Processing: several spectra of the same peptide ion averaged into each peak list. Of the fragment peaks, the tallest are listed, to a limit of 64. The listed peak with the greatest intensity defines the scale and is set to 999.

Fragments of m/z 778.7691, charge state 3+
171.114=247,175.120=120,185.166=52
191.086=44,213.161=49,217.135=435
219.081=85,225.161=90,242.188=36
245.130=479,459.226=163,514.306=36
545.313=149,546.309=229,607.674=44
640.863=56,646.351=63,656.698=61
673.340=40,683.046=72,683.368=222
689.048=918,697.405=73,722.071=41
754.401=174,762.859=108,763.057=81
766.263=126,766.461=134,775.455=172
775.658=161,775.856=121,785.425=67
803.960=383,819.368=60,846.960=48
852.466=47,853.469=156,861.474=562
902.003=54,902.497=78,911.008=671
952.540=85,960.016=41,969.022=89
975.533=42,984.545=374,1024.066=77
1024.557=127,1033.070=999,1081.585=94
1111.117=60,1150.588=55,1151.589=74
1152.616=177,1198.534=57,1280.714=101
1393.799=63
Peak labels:
171.11 → b2
185.17 → internal VI-CO
213.16 → internal VI
217.14 → internal PF-CO
242.19 → a3
245.13 → internal PF
459.23 → internal PFVD
514.31 → b5
640.86 → y12++
683.37 → y6
689.05 → y20+++
697.41 → y13++
722.07 → y21+++
754.40 → y7
775.46 → y15++
785.43 → b8
803.96 → y16++
852.47 → y17-H2O++
853.47 → y8
861.47 → y17++
902.00 → y18-H2O++
902.50 → y18-NH3++
911.01 → y18++
952.54 → y9
975.53 → y19-H2O++
984.55 → y19++
1024.07 → y20-H2O++
1024.56 → y20-NH3++
1033.07 → y20++
1081.59 → y10
1111.12 → y22++
1152.62 → y11
1280.71 → y12
1393.80 → y13
Suggested sequence: IGVPFVDGGVIKAEVVAHGRGEK (secure)
Formula: C105H172N30O30
Calculated monoisotopic mass: 2333.2856 Da
Backbone bonds with an ion: 16 of 22
Protein: Large ribosomal subunit protein bL21 (rplU, P0AG48)
Position in protein: 49-71
Order not shown by the fragments: G9-V10, H18-K23

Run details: Derived from Escherichia coli. Method used for fragmentation: HCD.